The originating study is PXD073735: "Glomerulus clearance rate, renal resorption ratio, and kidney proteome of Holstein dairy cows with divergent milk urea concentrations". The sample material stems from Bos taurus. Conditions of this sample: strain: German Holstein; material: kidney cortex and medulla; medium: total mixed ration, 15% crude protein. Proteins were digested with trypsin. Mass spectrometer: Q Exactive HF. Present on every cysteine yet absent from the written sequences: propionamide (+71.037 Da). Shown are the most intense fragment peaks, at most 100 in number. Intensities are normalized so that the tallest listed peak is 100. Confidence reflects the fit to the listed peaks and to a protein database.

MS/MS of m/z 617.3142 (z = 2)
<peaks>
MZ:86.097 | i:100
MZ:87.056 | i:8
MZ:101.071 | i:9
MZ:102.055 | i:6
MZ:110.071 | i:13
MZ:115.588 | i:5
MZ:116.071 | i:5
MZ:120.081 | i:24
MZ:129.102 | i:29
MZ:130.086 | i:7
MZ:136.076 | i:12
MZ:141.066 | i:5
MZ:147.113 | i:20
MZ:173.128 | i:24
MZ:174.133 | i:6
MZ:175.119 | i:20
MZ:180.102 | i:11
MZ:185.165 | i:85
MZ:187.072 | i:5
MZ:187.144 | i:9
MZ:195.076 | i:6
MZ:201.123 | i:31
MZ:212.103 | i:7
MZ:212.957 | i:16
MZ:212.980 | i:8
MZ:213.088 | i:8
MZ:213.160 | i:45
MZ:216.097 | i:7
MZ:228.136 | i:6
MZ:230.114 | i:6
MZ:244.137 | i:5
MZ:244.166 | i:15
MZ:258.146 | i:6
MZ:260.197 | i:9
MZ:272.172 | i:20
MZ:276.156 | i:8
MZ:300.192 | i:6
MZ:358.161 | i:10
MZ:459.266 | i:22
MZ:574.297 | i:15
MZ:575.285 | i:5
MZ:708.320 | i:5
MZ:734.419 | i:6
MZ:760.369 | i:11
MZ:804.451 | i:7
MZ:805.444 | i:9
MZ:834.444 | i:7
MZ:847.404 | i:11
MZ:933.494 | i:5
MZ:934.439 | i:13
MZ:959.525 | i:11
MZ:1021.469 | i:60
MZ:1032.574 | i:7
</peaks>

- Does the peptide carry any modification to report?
  The answer is no.

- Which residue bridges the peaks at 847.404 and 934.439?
  That is a gap of 87.035, so it matches serine (S) (residue mass 87.032).

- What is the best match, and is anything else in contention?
  IVSSSWDGNLR
Posterior probability: 99%

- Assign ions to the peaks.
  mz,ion
86.097,immonium L/I
87.056,immonium N
175.119,y1
185.165,a2
213.160,b2
228.136,int. NL
300.192,b3
459.266,y4
574.297,y5
760.369,y6
847.404,y7
934.439,y8
1021.469,y9